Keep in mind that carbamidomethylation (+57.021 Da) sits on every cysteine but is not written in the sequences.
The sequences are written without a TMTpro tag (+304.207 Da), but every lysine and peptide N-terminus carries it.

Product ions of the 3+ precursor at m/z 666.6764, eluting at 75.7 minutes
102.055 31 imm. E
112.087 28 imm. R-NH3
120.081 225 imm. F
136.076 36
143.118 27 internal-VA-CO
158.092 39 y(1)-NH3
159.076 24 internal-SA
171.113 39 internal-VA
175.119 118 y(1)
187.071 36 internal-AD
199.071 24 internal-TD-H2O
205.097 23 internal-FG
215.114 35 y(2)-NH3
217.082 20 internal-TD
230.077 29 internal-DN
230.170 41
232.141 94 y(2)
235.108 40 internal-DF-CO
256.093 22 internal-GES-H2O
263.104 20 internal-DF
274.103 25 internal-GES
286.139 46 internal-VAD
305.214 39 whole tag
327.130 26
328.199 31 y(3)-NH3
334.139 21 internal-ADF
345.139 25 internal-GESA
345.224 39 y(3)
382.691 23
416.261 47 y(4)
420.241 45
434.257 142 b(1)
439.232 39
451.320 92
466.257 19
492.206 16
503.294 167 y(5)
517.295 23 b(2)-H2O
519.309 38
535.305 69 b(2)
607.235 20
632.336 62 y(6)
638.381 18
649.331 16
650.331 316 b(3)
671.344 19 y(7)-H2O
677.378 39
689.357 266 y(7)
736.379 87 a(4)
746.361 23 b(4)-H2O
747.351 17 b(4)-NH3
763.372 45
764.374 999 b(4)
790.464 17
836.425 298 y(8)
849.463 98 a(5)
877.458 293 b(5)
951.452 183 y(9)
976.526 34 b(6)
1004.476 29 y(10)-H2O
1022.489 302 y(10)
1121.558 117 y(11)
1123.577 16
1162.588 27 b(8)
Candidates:
  ETDNIVADFGESAIGR | 0.99
Formula: C79[13C]7H137N21[15N]2O31 | Monoisotopic mass: 1997.0026 Da | Matched intensity: 90% | Cleavages seen: 15 of 15 | Species: Arabidopsis thaliana | Neutral mass: 1997.007 Da

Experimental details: Organism(s): Arabidopsis thaliana. The study asks how autophagy contributes to acquired thermotolerance in Arabidopsis lacking the HSP70 co-chaperone FES1a. atg7 and atg7 fes1a seedlings were heat-acclimated, exposed to lethal heat stress and allowed to recover for 24 h, with unstressed seedlings as controls, in three biological replicates. Proteomes were compared by TMT quantitative proteomics. Experimental condition: material: seedlings; medium: MS solid medium. Proteolytic enzyme: trypsin. Recorded with HCD fragmentation (instrument: Q Exactive HF).